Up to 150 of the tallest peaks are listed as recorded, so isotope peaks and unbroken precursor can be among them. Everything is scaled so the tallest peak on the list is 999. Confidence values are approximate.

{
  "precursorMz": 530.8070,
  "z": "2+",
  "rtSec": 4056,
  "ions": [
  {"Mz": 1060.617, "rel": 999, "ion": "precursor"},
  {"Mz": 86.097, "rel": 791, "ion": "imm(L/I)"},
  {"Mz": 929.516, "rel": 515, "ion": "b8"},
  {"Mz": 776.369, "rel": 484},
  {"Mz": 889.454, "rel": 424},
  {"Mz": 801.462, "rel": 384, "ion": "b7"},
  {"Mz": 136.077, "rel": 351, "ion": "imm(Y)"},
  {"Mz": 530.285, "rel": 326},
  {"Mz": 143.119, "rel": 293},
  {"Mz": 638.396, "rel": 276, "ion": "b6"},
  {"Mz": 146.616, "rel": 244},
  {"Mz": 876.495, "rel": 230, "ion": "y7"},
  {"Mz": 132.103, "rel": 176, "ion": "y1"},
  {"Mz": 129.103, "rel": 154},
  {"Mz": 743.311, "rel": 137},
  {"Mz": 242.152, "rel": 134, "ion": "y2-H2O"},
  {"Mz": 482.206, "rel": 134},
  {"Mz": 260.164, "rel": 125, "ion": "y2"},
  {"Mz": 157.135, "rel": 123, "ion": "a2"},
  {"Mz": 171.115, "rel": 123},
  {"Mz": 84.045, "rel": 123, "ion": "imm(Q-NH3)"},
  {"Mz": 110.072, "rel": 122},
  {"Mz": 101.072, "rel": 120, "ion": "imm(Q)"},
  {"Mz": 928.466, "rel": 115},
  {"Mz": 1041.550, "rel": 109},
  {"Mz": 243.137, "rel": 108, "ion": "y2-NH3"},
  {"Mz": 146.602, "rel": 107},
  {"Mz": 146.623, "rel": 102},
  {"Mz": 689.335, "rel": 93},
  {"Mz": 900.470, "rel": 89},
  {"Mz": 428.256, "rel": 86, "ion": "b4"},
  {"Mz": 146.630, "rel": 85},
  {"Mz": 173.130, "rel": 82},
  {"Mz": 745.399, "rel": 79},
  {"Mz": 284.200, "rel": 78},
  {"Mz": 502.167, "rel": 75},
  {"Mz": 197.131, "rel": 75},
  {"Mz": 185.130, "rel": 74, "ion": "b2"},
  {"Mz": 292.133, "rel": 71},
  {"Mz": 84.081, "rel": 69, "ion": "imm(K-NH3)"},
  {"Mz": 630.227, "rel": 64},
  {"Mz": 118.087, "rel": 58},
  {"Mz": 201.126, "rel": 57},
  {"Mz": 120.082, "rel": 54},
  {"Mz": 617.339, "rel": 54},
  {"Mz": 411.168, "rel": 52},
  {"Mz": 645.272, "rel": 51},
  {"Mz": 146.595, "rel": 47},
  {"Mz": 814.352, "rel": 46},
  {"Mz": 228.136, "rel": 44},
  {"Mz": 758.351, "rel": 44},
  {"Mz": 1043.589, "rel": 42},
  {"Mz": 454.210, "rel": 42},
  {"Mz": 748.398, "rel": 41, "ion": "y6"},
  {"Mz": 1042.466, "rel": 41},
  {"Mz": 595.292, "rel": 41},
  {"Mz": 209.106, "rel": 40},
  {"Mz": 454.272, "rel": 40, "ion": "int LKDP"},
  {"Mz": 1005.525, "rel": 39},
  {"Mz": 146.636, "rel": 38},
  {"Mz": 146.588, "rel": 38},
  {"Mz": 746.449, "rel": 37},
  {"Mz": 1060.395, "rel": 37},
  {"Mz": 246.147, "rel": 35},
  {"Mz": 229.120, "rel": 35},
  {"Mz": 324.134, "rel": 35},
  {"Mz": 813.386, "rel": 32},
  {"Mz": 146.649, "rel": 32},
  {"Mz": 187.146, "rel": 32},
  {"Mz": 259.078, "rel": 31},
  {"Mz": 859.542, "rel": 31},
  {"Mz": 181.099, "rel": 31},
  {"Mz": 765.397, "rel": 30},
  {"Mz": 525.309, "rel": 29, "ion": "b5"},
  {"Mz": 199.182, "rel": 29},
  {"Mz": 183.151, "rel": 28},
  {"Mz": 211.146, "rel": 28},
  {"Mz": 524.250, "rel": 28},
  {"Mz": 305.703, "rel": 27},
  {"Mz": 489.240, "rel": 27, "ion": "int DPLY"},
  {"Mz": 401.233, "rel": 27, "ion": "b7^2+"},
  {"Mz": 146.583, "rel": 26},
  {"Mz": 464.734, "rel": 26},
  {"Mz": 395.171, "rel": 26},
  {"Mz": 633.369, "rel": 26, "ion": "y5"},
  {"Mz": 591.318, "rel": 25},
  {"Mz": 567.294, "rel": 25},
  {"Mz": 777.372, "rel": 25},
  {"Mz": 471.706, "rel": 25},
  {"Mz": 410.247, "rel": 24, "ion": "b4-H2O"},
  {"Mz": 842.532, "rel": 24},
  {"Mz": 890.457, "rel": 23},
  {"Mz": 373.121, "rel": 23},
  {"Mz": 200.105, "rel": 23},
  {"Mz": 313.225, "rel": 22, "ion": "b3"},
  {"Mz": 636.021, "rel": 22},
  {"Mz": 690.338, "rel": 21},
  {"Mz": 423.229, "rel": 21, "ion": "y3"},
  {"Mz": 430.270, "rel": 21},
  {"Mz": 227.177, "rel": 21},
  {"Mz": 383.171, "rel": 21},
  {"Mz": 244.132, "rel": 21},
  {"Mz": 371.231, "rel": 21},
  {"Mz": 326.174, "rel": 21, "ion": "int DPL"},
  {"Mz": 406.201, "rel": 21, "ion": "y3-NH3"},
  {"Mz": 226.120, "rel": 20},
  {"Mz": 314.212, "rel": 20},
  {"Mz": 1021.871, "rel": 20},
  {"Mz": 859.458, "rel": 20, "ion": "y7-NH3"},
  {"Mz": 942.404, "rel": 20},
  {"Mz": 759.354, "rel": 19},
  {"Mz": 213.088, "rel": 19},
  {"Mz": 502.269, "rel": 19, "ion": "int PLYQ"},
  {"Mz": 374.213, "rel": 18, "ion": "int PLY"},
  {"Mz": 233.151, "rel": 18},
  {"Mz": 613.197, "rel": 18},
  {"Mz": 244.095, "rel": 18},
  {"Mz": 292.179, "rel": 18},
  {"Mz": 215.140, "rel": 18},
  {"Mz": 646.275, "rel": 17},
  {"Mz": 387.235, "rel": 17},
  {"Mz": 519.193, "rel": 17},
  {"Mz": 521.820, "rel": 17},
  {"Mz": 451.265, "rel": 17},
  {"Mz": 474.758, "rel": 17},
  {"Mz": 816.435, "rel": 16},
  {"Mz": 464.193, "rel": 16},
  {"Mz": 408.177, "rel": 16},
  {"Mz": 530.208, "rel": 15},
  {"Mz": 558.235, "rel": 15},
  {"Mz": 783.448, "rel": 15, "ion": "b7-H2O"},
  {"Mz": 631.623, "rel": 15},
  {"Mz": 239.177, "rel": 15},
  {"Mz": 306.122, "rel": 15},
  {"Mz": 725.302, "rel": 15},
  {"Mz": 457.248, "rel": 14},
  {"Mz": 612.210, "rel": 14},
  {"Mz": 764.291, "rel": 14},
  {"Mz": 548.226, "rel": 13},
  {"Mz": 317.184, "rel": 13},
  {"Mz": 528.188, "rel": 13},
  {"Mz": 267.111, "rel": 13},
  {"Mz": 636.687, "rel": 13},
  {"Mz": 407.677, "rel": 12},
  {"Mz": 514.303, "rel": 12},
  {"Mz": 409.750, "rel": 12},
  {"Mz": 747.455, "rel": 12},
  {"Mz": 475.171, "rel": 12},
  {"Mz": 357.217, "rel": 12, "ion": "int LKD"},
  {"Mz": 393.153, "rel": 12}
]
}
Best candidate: ALKDPLYQI
Conf.: 99%
Mods: none; Calculated monoisotopic mass: 1059.5964 Da; Precursor mass error: +2.8 ppm; Intensity explained: 45%; Protein match: Importin-9 (IPO9, Q96P70); Taxon: Homo sapiens; Order not fixed by the main ion series: A1-L2
Likely co-fragmented peptide: GLLSGEHAYL (2+, m/z 530.28): 171.115 is b2; 284.200 is b3; 371.231 is b4; 689.335 is y6; 765.397 is b8; 776.369 is y7; 889.454 is y8; 928.466 is b9

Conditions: The sample comes from Homo sapiens. No protease was used to prepare these peptides. MS instrument: Orbitrap Fusion.